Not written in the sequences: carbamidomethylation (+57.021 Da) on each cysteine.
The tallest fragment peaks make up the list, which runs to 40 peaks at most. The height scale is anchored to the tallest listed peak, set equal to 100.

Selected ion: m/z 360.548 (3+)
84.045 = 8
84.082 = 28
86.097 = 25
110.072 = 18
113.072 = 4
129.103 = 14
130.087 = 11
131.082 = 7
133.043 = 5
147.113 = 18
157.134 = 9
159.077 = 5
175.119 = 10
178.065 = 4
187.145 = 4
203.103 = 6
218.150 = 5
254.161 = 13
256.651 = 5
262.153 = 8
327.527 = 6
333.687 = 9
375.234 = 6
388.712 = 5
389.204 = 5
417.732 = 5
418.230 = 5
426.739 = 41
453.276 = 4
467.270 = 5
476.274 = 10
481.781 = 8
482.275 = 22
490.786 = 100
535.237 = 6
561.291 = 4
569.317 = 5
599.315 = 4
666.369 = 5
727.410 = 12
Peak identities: 147.113 y1+, 727.410 y6+, 490.786 y8++, 327.527 y8+++, 467.270 b8++, 129.103 y1-H2O+, 130.087 y1-NH3+, 481.781 y8-H2O++, 482.275 y8-NH3++, 84.045 E-H2O immonium, 84.082 K-NH3 immonium
Matches:
  VPRPTRPEK - 0.90
Chemical formula: C47H82N16O13
Cleavages seen: 3 of 8
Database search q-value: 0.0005
Precursor neutral mass: 1078.622 Da
Order not fixed by the main ion series: P2-R3, P4-E8

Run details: Enzyme used for proteolysis: trypsin. These are HCD spectra.